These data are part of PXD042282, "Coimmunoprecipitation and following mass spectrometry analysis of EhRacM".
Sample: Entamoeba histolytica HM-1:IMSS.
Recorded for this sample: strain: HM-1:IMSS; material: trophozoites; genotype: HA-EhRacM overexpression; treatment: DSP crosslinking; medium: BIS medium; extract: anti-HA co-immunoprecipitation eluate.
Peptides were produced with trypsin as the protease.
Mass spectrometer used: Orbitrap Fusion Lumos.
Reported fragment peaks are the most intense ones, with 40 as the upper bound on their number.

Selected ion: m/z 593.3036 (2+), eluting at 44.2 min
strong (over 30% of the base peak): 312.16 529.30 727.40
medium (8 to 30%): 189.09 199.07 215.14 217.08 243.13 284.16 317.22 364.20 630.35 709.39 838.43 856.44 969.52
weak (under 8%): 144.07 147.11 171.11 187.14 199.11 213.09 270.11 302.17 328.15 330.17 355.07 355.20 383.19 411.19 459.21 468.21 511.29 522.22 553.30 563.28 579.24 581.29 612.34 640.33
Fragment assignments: 147.11 [y1], 171.11 [internal GI], 187.14 [internal TI-CO], 189.09 [a2], 199.07 [b2-H2O], 199.11 [internal PT], 213.09 [internal PD], 215.14 [internal TI], 217.08 [b2], 243.13 [internal IE], 270.11 [internal PDG], 302.17 [a3], 312.16 [b3-H2O], 317.22 [y3], 328.15 [internal EPT], 330.17 [b3], 355.20 [y7-H2O^2], 364.20 [y7^2], 383.19 [internal PDGI], 411.19 [internal PTPD], 459.21 [b4], 468.21 [internal PTPDG], 511.29 [y5-H2O], 529.30 [y5], 581.29 [internal PTPDGI], 612.34 [y6-H2O], 630.35 [y6], 709.39 [y7-H2O], 727.40 [y7], 838.43 [y8-H2O], 856.44 [y8], 969.52 [y9]
Top hit: DTIEPTPDGIK
Assignment confidence: almost certain
Runners-up: none
Mods: none; Monoisotopic mass: 1184.5925 Da; Mass error: +0.1 ppm; Cleavages seen: 7 of 10; Measured neutral mass: 1184.593 Da